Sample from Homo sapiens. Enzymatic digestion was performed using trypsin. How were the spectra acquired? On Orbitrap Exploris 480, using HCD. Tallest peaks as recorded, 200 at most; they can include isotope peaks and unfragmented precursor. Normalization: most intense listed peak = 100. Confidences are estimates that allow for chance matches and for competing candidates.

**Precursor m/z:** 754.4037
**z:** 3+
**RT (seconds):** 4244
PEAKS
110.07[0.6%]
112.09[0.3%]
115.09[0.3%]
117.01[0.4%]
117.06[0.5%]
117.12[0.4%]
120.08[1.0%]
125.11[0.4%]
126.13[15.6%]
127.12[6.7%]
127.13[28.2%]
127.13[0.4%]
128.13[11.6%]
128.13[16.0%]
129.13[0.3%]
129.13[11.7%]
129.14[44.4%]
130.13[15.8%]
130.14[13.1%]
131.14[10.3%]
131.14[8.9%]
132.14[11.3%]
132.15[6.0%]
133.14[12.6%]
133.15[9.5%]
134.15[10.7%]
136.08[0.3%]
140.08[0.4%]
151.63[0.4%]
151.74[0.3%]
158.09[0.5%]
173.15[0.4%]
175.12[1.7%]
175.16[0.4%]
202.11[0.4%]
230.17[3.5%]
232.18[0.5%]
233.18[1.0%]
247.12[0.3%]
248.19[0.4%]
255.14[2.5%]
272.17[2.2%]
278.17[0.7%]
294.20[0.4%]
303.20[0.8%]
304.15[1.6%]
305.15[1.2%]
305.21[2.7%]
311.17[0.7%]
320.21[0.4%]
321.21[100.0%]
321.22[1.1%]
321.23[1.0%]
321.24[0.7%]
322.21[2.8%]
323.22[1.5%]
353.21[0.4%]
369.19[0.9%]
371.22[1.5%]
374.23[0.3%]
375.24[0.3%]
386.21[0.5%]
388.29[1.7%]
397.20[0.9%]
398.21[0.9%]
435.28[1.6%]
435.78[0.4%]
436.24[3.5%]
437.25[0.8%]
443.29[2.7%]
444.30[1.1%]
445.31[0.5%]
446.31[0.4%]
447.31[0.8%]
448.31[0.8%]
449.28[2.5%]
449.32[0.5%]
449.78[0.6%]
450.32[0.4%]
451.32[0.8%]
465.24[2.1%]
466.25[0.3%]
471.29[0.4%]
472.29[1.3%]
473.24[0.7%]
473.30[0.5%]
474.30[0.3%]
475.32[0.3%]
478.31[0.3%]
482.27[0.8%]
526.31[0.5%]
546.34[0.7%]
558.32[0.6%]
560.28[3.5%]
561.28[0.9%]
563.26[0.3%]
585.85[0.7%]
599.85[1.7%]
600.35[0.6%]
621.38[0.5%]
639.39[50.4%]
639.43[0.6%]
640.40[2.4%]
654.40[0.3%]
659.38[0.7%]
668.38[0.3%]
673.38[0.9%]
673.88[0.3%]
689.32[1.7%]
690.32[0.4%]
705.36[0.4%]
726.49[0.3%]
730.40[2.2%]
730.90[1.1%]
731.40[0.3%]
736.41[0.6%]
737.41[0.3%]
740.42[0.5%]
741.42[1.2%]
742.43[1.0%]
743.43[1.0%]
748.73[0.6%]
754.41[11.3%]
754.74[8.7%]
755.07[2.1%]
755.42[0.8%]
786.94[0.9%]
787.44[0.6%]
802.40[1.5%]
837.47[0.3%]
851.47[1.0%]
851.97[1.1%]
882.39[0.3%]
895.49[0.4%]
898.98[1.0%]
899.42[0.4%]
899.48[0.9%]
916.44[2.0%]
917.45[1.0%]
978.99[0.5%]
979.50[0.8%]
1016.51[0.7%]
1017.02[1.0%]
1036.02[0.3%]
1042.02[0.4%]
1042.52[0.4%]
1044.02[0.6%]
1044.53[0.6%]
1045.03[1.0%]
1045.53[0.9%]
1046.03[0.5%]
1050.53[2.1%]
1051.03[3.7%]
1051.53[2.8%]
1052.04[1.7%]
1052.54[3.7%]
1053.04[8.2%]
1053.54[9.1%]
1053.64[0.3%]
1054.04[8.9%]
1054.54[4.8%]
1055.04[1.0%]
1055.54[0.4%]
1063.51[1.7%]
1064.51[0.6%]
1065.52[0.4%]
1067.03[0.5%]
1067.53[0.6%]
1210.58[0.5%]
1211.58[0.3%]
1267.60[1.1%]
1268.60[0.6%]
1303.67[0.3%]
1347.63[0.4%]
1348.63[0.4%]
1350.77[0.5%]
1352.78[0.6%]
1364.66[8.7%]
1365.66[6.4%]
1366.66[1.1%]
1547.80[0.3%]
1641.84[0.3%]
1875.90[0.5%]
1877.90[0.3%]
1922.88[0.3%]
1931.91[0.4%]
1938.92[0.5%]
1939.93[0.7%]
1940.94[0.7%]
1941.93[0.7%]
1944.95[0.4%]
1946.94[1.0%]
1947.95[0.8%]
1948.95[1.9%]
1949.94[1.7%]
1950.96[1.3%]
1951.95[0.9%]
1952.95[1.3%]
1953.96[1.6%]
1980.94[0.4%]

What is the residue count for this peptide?
14 amino acid residues.

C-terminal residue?
R, that is, arginine.

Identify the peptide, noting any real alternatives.
[TMTpro]-C[Carbamidomethyl]K[TMTpro]PGFFNLESSNPR
Assignment confidence: almost certain

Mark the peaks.
imm. R-NH3: 112.09
imm. F: 120.08
tag reporter: 126.13
tag reporter: 127.12
tag reporter: 127.13
tag reporter: 127.13
tag reporter: 128.13
tag reporter: 128.13
tag reporter: 129.13
tag reporter: 129.13
tag reporter: 129.14
tag reporter: 130.13
tag reporter: 130.14
tag reporter: 131.14
tag reporter: 131.14
tag reporter: 132.14
tag reporter: 132.15
tag reporter: 133.14
tag reporter: 133.15
tag reporter: 134.15
y1-NH3+: 158.09
y1+: 175.12
y2-NH3+: 255.14
y2+: 272.17
whole tag: 305.21
y3-NH3+: 369.19
y3+: 386.21
a1+: 437.25
b2++: 449.28
b2++ 13C: 449.78
b1+: 465.24
b1+ 13C: 466.25
y4+: 473.24
b4++: 526.31
y5+: 560.28
y5+ 13C: 561.28
b5++: 599.85
b5++ 13C: 600.35
b6++: 673.38
b6++ 13C: 673.88
y6+: 689.32
y6+ 13C: 690.32
b7++: 730.40
b7++ 13C: 730.90
b7++ 13C2: 731.40
precursor-NH3+++: 748.73
b8++: 786.94
b8++ 13C: 787.44
y7+: 802.40
b9++: 851.47
b9++ 13C: 851.97
y13++: 898.98
y8-NH3+: 899.42
y13++ 13C: 899.48
y8+: 916.44
y8+ 13C: 917.45
y9+: 1063.51
y9+ 13C: 1064.51
y10+: 1210.58
y10+ 13C: 1211.58
y11+: 1267.60
y11+ 13C: 1268.60
y12-NH3+: 1347.63
y12-NH3+ 13C: 1348.63
y12+: 1364.66
y12+ 13C: 1365.66
y12+ 13C2: 1366.66

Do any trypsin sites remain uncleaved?
It has none.

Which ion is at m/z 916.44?
The signal at m/z 916.44 corresponds to y8+, namely the last 8 residues (NLESSNPR), charge 1+.

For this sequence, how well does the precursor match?
The mass error is -1.2 ppm, as the calculated m/z is 754.4046.

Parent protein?
Laminin subunit gamma-1 (LAMC1, P11047), residues 477 to 490.